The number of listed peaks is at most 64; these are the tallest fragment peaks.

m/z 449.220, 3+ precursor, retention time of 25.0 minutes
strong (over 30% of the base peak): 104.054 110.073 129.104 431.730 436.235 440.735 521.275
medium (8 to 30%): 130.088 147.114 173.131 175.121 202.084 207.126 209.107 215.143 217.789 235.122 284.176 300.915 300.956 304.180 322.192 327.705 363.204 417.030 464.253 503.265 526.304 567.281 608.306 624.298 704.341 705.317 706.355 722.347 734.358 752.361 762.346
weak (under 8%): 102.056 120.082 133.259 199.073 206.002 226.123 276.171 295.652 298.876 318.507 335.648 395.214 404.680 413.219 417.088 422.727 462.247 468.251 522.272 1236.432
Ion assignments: y1 at 175.121, y2 at 276.171, y3 at 363.204, y4 at 464.253, y5 at 521.275, y6 at 608.306, y7 at 722.347, b2 at 209.107, b3 at 322.192, b4 at 436.235, b5 at 567.281, b6 at 624.298, y5-H2O at 503.265, y6-H2O++ at 295.652, y7-H2O at 704.341, y7-NH3 at 705.317, y8-NH3 at 762.346, b3-H2O at 304.180, b8-NH3++ at 404.680, int. NS at 202.084, immonium M at 104.054, immonium H at 110.073
Sequences that fit: {"HALNMGNSGTSTR": 0.99}
PTMs: none
Molecular formula: C52H88N20O20S
Bond coverage: 11 of 12
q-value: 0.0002
Observed mass: 1344.638 Da
Order not fixed by the main ion series: H1-A2

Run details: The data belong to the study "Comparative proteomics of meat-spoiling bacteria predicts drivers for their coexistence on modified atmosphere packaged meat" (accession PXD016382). Sample conditions: material: bacterial cells; medium: meat simulation medium; time: exponential growth phase. The sample was digested using trypsin. Mass spectrometer: Q Exactive HF-X. Fragmentation method: HCD.